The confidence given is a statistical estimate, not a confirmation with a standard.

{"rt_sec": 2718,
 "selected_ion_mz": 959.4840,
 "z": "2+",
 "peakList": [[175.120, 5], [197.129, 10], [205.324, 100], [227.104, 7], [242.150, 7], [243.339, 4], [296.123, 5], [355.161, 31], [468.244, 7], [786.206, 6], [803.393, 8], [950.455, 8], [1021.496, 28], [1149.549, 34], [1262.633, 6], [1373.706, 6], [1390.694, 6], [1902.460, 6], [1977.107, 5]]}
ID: ITSPEQLQAFLEQEER (confidence 0.90)
Mods: none | Precursor mass error: +2.9 ppm | Explained intensity: 49% | Bonds covered: 7 of 15 | Protein match: Thermosome subunit (PFDSM3638_09940, A0A5C0XS07) | Protein positions: 259-274 | Species: Pyrococcus furiosus | Observed mass: 1916.953 Da | Stretches of unproven order: I1-E5, L11-E15
Identified fragments:
y1	175.120
y6	803.393
y7	950.455
y8	1021.496
y9	1149.549
y10	1262.633
y11	1390.694
b2-H2O	197.129
internal PEQ	355.161
internal PEQL	468.244

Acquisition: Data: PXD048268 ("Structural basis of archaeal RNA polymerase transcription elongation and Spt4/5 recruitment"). The sample was prepared from Pyrococcus furiosus. Sample details: strain: HisOnly; material: His-tag affinity eluate from cell lysate; genotype: plasmid expressing 6xHis-tag only; treatment: pulldown bait: His-tag only (control); time: 12 hours growth; medium: half-strength SME with yeast extract, peptone, pyruvate; setting: 95 °C, anaerobic. The digestion used trypsin. The spectra were recorded on Q Exactive HF.